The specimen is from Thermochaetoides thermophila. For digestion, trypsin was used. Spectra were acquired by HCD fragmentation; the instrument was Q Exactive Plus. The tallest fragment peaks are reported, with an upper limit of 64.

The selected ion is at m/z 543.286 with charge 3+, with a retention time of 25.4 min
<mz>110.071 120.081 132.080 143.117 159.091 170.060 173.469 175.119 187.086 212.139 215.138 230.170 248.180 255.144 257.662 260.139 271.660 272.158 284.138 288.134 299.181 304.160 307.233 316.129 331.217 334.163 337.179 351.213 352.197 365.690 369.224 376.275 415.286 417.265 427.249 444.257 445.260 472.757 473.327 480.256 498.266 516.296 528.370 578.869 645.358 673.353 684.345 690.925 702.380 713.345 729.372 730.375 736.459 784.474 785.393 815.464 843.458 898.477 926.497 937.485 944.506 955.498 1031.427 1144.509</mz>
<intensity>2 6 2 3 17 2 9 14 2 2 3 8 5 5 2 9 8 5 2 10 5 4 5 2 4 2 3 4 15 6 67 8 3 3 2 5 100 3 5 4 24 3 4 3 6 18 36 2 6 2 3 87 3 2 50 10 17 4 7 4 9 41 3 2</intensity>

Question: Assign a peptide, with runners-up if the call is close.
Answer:
  [TMT6plex]-TNPMGITWEPPR (99%)

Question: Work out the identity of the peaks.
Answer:
b2: 445.26
b5: 730.38
y3: 369.22
y6: 785.39
y8: 955.50
y5: 684.35
y4: 498.27
b4: 673.35
b6: 843.46
imm. W: 159.09
y3-NH3: 352.20
y1: 175.12
a6: 815.46
internal-TW: 288.13
b7: 944.51
internal-TW-CO: 260.14
tag ion: 230.17
b7-H2O: 926.50
a4: 645.36
a5: 702.38
internal-GIT: 272.16
y2-NH3: 255.14
b1: 331.22
y7: 898.48
y3-H2O: 351.21
y4-H2O: 480.26
y8-H2O: 937.49
a2: 417.27
internal-IT: 215.14
internal-WE: 316.13
b5-NH3: 713.35
y5-NH3++: 334.16
b2-H2O: 427.25

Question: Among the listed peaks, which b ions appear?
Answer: b1, b2, b4, b5, b6 and b7.

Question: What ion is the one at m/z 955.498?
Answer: You are looking at y8 at m/z 955.498, which corresponds to the last 8 residues (GITWEPPR), charge 1+.